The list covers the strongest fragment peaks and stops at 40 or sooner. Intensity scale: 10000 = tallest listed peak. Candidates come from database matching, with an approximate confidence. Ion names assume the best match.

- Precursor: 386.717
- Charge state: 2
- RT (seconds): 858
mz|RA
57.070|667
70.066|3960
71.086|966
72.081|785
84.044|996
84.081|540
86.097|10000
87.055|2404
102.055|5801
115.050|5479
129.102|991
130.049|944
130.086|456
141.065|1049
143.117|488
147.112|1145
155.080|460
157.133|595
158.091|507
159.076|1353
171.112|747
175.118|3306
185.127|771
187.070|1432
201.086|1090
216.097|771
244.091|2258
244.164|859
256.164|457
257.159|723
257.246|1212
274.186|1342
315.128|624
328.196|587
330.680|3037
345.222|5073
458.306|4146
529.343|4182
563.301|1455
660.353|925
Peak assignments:
- imm(L/I), 86.097
- imm(E), 102.055
- b2, 115.050
- y3, 345.222
- y5, 529.343
- y4, 458.306
- y1, 175.118
- a2, 87.055
- b3, 244.091
- GE internal, 187.070
- GE-CO internal, 159.076
- y2, 274.186
- EA internal, 201.086
- imm(E-H2O), 84.044
- imm(V), 72.081
- AL internal, 185.127
- a3, 216.097
- AV internal, 171.112
- y2-NH3, 257.159
- b4, 315.128
- AL-CO internal, 157.133
- y3-NH3, 328.196
- y1-NH3, 158.091
- AV-CO internal, 143.117
- ALA internal, 256.164
Suggested sequence: GGEALAVR (confidence 0.99)
Modified residues: none
Calculated monoisotopic mass: 771.4239 Da
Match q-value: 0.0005
Taxon: Nitrospira moscoviensis
Measured neutral mass: 771.419 Da

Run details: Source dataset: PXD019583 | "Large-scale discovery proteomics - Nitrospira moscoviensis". The sample was sourced from Nitrospira moscoviensis. Recorded for this sample: run type: fraction series; strain: M-1; genome: NZ_CP011801.1; material: cells; medium: NOB mineral salts medium with nitrite; setting: membrane bioreactor, steady state; extract: soluble protein fraction, high pH reversed-phase fractionated; fraction: high pH fraction 1. Digestion protease: trypsin. Data acquired on Q Exactive.